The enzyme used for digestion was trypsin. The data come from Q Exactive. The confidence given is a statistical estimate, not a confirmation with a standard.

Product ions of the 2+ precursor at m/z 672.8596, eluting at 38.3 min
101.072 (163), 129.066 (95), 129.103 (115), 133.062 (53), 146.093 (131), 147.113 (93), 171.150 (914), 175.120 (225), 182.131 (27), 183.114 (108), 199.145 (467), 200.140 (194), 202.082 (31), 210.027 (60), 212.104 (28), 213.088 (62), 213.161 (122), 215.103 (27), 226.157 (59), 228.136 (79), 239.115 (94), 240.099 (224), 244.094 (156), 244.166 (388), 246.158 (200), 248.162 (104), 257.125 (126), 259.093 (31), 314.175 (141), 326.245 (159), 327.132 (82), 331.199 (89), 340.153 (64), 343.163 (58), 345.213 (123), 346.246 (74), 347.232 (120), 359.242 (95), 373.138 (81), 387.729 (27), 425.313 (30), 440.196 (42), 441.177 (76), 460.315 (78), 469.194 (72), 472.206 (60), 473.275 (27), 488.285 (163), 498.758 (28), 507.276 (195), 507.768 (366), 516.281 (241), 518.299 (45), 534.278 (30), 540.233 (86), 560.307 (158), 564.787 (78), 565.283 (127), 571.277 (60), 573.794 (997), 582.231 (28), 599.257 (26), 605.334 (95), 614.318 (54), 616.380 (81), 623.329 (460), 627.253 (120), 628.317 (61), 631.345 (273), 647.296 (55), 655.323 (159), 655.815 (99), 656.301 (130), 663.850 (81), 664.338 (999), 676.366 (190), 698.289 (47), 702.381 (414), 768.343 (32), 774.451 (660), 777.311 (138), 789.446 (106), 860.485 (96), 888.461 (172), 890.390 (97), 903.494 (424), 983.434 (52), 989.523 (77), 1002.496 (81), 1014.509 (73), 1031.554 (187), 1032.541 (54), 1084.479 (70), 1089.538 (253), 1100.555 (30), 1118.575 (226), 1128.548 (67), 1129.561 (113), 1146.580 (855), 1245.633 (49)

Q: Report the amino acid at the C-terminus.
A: The residue is arginine (R).

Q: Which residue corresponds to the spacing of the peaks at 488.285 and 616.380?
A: Gap of 128.095 observed, consistent with residue mass 128.095 for lysine (K).

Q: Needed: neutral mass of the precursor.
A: Using (m/z − 1.00728) × 2, the mass is 1343.705 Da.

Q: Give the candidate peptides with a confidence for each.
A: VVDQETGKEIAR, probability 0.99

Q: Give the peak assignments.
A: y1 +R = 175.120 | y2 +A = 246.158 | y3 +I = 359.242 | y4 +E = 488.285 | y5 +K = 616.380 | y7 +TG = 774.451 | y7²⁺ = 387.729 | y8 +E = 903.494 | y9 +Q = 1031.554 | y9²⁺ = 516.281 | y10 +D = 1146.580 | y10²⁺ = 573.794 | y11²⁺ +V = 623.329 | b2 +VV = 199.145 | b3 +D = 314.175 | b5 +QE = 571.277 | y9-H2O²⁺ = 507.276 | y9-NH3²⁺ = 507.768 | y10-NH3 = 1129.561 | y10-H2O²⁺ = 564.787 | y10-NH3²⁺ = 565.283 | y11-H2O²⁺ = 614.318 | a2 = 171.150 | VD internal = 215.103 | DQ internal = 244.094 | VDQ internal = 343.163 | DQE internal = 373.138 | VDQE internal = 472.206 | Q immonium = 101.072

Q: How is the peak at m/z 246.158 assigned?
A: m/z 246.158 corresponds to y2, i.e. the last 2 residues (AR), charge 1+.